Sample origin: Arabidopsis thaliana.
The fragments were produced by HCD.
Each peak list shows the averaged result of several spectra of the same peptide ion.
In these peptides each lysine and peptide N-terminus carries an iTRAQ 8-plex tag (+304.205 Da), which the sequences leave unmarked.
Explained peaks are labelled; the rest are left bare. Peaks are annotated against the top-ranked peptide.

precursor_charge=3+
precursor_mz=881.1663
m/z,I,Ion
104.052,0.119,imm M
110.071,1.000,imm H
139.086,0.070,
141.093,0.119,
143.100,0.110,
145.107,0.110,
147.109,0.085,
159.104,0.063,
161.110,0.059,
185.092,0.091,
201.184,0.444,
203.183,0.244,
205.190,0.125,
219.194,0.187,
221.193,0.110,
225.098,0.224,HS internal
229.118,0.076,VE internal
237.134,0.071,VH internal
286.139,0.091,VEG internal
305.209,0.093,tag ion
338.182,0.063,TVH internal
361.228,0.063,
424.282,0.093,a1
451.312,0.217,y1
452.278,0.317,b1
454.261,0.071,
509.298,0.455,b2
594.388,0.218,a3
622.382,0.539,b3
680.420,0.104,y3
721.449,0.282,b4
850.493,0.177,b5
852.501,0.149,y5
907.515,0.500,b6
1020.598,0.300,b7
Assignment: FGIVEGLMTTVHSITATQK (99%)
Mods: only the fixed ones; Molecular formula: C104[13C]14H197N29[15N]2O34S; Calculated monoisotopic mass: 2640.4770 Da; Intensity explained: 72%